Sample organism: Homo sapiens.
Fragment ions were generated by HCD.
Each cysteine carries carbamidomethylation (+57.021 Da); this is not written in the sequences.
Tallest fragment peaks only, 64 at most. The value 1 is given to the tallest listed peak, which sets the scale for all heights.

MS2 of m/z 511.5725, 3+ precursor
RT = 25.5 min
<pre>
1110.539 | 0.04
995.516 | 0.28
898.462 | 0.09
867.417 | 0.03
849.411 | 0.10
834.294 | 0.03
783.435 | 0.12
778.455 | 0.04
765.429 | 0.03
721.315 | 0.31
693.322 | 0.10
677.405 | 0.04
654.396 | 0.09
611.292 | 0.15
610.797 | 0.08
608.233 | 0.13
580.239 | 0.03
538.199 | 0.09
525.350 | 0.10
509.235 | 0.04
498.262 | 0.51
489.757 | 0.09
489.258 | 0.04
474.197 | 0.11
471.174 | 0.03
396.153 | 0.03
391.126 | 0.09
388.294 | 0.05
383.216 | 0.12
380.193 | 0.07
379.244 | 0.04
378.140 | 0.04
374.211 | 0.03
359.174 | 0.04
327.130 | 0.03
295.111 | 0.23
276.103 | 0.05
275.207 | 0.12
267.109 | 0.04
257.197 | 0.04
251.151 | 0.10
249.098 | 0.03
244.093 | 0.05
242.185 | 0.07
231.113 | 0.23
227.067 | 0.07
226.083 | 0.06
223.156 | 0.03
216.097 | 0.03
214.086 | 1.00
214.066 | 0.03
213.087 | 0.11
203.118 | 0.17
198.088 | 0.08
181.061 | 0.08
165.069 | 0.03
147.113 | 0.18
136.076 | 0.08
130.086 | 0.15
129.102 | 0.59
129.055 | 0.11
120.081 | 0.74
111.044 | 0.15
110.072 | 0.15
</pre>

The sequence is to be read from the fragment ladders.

The precursor at m/z 511.5725 with charge 3+ has a neutral mass of 1531.696 Da.

y series, read from the C-terminus, starting from water plus a proton (19.018):
y1 147.113: +128.095 = K
y2 275.207: +128.094 = K
y3 388.294: +113.087 = L/I
y4 525.350: +137.056 = H
y5 654.396: +129.046 = E
y6 783.435: +129.039 = E
y7 898.462: +115.027 = D
y8 995.516: +97.054 = P
y9 1110.539: +115.023 = D
How far from the last y ion to MH+? 422.16 = a stretch of undetermined residues

In the b series, reading runs from the N-terminus and begins at a proton (1.007):
b2 295.111: +294.104 = a gap consistent with F + M(+15.99), or M + Y
b4 538.199: +243.088 = a gap consistent with D + Q, or E + N, or G + W

Joining the ladders at b 295.111 and y 1110.539: 128.06 = Q

That gives (294.104 Da)QDPDEEHLKK; these steps do not settle the rest. L is written for L/I.

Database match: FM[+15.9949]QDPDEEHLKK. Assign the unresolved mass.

294.104: FM[+15.9949], 294.104 by calculation
Peptide mass: 1531.698 Da (calculated).

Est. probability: 99%
Peak annotations: {"imm H": 110.072, "imm F": 120.081, "y1-H2O": 129.102, "y1-NH3": 130.086, "y1": 147.113, "DP internal": 213.087, "QD-CO internal": 216.097, "HL-CO internal": 223.156, "b2-CH4SO": 231.113, "LK internal": 242.185, "QD internal": 244.093, "EH-H2O internal": 249.098, "HL internal": 251.151, "y2-H2O": 257.197, "EH internal": 267.109, "y2": 275.207, "M[+15.9949]Q internal": 276.103, "b2": 295.111, "b3-CH4SO": 359.174, "EEH-H2O internal": 378.140, "HLK internal": 379.244, "EHL internal": 380.193, "y6-H2O^2": 383.216, "y3": 388.294, "M[+15.9949]QD internal": 391.126, "EEH internal": 396.153, "PDEE internal": 471.174, "b4-CH4SO": 474.197, "y8-H2O^2": 489.258, "y8^2": 498.262, "EEHL internal": 509.235, "y4": 525.350, "b4": 538.199, "PDEEH internal": 608.233, "y10-H2O^2": 610.797, "y10-NH3^2": 611.292, "y5": 654.396, "y11^2": 693.322, "PDEEHL internal": 721.315, "y6-H2O": 765.429, "y6": 783.435, "y7": 898.462, "y8": 995.516, "y9": 1110.539}